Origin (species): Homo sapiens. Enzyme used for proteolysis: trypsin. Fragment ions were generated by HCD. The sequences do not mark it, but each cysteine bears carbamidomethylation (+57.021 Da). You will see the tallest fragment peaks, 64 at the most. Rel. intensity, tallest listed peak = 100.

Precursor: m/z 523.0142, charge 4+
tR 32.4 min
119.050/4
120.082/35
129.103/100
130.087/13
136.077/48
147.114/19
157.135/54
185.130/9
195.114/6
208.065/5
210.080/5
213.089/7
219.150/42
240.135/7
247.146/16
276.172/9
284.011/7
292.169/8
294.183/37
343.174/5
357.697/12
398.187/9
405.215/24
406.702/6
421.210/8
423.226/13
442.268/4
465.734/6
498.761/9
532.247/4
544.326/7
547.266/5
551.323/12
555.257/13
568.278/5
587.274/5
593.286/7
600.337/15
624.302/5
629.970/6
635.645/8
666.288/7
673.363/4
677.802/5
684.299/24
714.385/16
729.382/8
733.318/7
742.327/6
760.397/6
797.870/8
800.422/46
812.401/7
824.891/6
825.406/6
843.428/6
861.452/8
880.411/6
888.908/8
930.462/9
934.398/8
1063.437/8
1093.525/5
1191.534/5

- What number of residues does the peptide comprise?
  Residue count: 17.

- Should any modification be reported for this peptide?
  None.

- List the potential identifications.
  1) ALKEGREPDYSEYKEFK, 99%

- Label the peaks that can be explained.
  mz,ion
129.10,y1-H2O
157.14,a2
136.08,immonium Y
294.18,y2
120.08,immonium F
405.22,y3-H2O
147.11,y1
714.39,y5
423.23,y3
130.09,y1-NH3
357.70,y5++
551.32,y4
276.17,y2-H2O
498.76,b9++
185.13,b2
930.46,y7
635.65,y15+++
292.17,internal YK
888.91,y14++
421.21,internal EYK
213.09,internal PD
843.43,y6
465.73,y7++
1093.53,y8
547.27,y8++
343.17,internal EGR
1191.53,y9-NH3
568.28,internal YKEF
442.27,b4

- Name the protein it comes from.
  SURP and G-patch domain-containing protein 1 (SUGP1, Q8IWZ8), residues 543 to 559.

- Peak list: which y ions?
  y1, y2, y3, y4, y5, y6, y7, y8, y14 and y15.

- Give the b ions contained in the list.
  b2, b4 and b9.